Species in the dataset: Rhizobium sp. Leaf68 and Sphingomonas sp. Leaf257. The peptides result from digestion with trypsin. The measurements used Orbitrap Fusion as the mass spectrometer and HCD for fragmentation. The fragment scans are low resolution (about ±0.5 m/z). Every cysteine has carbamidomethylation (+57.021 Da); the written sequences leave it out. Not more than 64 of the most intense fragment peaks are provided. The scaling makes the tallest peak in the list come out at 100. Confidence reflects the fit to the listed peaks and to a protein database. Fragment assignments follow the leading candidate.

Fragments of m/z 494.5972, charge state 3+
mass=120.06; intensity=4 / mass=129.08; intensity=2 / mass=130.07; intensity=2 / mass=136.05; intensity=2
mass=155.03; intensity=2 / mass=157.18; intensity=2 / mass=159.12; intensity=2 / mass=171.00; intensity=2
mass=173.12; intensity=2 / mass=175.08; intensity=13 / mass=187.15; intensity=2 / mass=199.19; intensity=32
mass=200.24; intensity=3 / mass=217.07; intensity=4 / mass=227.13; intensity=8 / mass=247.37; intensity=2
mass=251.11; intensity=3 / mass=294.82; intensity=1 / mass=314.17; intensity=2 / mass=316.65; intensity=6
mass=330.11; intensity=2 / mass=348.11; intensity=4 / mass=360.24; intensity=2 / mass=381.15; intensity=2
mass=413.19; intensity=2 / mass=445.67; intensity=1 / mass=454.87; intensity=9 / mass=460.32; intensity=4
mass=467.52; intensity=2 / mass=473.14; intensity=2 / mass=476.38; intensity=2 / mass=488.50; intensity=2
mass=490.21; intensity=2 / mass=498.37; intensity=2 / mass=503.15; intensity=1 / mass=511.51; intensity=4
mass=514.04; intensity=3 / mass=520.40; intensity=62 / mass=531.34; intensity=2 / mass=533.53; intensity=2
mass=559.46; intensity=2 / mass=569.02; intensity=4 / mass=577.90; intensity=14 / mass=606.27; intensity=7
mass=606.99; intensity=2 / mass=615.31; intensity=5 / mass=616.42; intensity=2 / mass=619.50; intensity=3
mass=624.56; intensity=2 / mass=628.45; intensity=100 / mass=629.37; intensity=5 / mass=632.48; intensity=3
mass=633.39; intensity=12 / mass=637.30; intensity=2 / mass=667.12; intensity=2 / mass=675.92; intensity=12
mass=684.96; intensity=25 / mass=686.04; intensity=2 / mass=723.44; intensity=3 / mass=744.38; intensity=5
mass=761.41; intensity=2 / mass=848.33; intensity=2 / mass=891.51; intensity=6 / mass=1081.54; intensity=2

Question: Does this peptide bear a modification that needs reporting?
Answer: Negative.

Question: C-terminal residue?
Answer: Arginine, symbol R.

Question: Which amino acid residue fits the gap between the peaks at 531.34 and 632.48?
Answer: Measured gap 101.14 versus residue mass 101.05: a match to threonine (T).

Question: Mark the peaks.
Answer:
120.06 → F immonium
175.08 → y1
199.19 → a2
227.13 → b2
316.65 → y5^2+
381.15 → y6^2+
454.87 → y7^2+
520.40 → y8^2+
531.34 → y4
577.90 → y9^2+
615.31 → y5-17
616.42 → y5-17 isotope
628.45 → y10^2+
632.48 → y5
675.92 → y11-18^2+
684.96 → y11^2+
744.38 → y6-17

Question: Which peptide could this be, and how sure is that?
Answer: {"LLTDMFETTVRR": "99%"}

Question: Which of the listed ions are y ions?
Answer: y1, y4, y5, y6, y7, y8, y9, y10 and y11.

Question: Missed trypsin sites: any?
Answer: Cleavage was missed after R11, for a total of 1.

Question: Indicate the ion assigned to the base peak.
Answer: Ion y10^2+ is the peak at m/z 628.45: the last 10 residues (TDMFETTVRR), charge 2+.

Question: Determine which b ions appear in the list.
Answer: b2.